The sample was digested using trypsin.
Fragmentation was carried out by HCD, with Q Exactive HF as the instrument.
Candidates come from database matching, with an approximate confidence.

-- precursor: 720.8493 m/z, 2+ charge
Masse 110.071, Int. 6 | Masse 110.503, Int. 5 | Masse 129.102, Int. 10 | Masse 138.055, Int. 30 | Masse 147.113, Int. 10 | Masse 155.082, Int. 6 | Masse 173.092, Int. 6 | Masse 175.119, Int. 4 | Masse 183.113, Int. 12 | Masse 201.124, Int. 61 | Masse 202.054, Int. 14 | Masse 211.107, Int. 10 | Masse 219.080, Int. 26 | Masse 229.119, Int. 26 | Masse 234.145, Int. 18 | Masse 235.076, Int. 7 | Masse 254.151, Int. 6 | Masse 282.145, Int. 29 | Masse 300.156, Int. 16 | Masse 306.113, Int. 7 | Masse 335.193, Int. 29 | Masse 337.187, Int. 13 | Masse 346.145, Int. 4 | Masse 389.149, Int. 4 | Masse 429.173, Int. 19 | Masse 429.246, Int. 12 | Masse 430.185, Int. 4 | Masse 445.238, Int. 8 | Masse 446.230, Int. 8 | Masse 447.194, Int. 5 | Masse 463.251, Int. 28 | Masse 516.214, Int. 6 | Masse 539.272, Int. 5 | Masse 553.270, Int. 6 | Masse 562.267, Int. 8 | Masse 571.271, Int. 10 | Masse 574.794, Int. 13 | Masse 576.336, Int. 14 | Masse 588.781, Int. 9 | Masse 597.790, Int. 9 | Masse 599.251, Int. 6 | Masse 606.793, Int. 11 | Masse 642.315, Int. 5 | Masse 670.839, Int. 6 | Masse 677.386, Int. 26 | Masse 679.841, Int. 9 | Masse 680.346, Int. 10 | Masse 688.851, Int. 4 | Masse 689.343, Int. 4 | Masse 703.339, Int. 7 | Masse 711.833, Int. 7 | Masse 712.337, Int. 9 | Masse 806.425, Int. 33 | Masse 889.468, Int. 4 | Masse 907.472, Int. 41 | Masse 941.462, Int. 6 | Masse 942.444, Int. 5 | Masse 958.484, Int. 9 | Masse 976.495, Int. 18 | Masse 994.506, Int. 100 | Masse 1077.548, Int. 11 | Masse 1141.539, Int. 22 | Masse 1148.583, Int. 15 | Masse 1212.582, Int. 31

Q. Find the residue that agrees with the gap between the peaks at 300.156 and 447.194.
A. They sit 147.038 apart, and that matches methionine (M) with oxidation (residue mass 147.035).

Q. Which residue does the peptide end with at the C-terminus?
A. Lysine (K)

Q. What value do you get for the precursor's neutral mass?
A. 1439.684 Da. Working: subtract the proton mass 1.00728 from the m/z, then multiply by 2.

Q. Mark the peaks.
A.
129.10: y1-H2O
147.11: y1
201.12: a2
211.11: b2-H2O
219.08: int AM[Oxidation]
229.12: b2
234.15: y2
235.08: int M[Oxidation]S
282.15: b3-H2O
300.16: b3
306.11: int AM[Oxidation]S
335.19: y3
445.24: y4-H2O
446.23: y4-NH3
447.19: b4
463.25: y4
516.21: b5-H2O
539.27: y10-CH4SO^2
562.27: y10-H2O^2
571.27: y10^2
574.79: y11-CH4SO^2
576.34: y5
597.79: y11-H2O^2
606.79: y11^2
677.39: y6
688.85: precursor-CH4SO^2
712.34: precursor-NH3^2
806.43: y7
889.47: y8-H2O
907.47: y8
976.50: y9-H2O
994.51: y9
1077.55: y10-CH4SO
1141.54: y10
1148.58: y11-CH4SO
1212.58: y11

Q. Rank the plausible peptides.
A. EVAM[Oxidation]STETIQTSK
Confidence: very high, 99%
Close rivals: none found

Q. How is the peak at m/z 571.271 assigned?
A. Peak at m/z 571.271, assigned y10^2: the last 10 residues (MSTETIQTSK), charge 2+.

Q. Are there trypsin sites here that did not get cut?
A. The peptide contains none.